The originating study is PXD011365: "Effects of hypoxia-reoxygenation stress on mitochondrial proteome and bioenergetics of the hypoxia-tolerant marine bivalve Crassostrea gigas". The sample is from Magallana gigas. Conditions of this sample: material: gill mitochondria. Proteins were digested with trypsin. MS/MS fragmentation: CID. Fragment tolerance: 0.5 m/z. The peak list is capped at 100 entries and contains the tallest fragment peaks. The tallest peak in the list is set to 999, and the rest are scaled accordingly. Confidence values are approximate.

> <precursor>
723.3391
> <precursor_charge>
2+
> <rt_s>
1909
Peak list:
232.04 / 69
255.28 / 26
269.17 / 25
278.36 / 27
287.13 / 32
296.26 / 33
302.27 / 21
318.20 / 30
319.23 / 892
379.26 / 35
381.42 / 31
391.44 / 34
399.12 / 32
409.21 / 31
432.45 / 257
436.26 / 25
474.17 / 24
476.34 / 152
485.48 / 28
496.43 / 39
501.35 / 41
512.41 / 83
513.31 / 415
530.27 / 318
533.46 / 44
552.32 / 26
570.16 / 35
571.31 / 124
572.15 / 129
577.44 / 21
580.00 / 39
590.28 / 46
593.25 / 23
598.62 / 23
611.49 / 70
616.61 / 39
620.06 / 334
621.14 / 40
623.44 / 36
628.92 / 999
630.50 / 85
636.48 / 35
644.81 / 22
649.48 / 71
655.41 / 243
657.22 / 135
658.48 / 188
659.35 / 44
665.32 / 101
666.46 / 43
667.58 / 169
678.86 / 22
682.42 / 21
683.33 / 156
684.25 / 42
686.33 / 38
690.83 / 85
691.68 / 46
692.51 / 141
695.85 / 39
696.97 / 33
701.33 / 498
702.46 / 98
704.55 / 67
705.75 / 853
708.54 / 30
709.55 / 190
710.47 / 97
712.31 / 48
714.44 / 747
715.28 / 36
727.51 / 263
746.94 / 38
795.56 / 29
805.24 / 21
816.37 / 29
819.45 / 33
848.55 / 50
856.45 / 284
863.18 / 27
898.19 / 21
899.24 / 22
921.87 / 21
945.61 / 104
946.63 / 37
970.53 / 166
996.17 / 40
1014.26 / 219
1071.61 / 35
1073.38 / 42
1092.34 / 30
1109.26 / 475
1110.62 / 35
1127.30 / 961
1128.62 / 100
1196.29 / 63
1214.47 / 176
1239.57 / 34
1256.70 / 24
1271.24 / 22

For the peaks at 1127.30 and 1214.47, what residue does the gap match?
Taking the difference yields 87.17, in agreement with serine (S), residue mass 87.03.

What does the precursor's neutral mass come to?
1444.664 Da, found by subtracting 1.00728 from the m/z and multiplying the difference by 2.

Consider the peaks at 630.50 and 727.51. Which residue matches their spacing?
The step is 97.01; proline (P) has residue mass 97.05 and matches it.

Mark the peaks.
mz,ion
628.92,y12^2
1127.30,b10
319.23,y3
714.44,parent-18^2
701.33,b6-18
620.06,y12-18^2
856.45,y8
727.51,y7
432.45,y4
1014.26,b9
709.55,y7-18
1214.47,b11
970.53,y9
476.34,b4
572.15,b5-18
1128.62,y11
702.46,b6-18 13C
710.47,y7-18 13C
630.50,y6
232.04,y2
590.28,b5
533.46,y5
1071.61,y10
318.20,b2
816.37,b7
1256.70,y12
302.27,y3-17

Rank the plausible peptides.
(ac)-M(ox)QGTNEPPTISGR
Estimated probability: 99%

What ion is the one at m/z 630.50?
The signal at m/z 630.50 is annotated y6: the last 6 residues (PTISGR), charge 1+.

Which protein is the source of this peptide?
Uncharacterized protein (A0A8W8HLD2), residues 1 to 13.

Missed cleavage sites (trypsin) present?
None were missed.